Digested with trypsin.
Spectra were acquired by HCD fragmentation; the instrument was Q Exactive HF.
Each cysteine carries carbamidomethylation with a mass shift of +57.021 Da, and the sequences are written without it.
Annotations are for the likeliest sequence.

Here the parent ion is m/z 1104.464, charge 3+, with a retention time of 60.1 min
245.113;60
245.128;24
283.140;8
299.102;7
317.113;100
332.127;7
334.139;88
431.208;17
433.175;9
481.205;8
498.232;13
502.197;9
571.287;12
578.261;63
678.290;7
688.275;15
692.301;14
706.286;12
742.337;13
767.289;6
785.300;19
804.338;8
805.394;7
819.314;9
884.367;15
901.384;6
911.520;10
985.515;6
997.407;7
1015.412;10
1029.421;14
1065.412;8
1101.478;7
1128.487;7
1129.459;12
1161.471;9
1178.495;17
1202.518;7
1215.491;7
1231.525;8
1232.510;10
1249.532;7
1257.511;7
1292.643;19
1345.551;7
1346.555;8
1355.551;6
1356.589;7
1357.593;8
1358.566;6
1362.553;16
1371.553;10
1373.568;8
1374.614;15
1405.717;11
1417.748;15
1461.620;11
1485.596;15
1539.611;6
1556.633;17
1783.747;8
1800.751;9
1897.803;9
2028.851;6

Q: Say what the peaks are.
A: y2 = 334.139; y3 = 481.205; y4 = 578.261; y5 = 692.301; y9 = 1101.478; y10 = 1202.518; y11 = 1362.553; y12 = 1461.620; b3 = 332.127; b4 = 433.175; b6 = 706.286; b9 = 1065.412; b10 = 1178.495; b11 = 1249.532; b5-H2O = 502.197; b6-H2O = 688.275; b7-H2O = 819.314; b10-NH3 = 1161.471; b11-H2O = 1231.525; b11-NH3 = 1232.510; b12-NH3 = 1346.555; b24-H2O++ = 1358.566; a6 = 678.290; int PFW = 431.208

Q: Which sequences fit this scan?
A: AEMTSWMNNLANNQNMVCTHGQSNPFWE
Posterior probability: 99%
Alternatives: none in contention

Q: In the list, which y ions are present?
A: y2, y3, y4, y5, y9, y10, y11 and y12.

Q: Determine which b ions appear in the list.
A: b3, b4, b6, b9, b10 and b11.

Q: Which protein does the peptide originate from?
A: Sll1426 protein (sll1426, P73941), residues 129 to 156.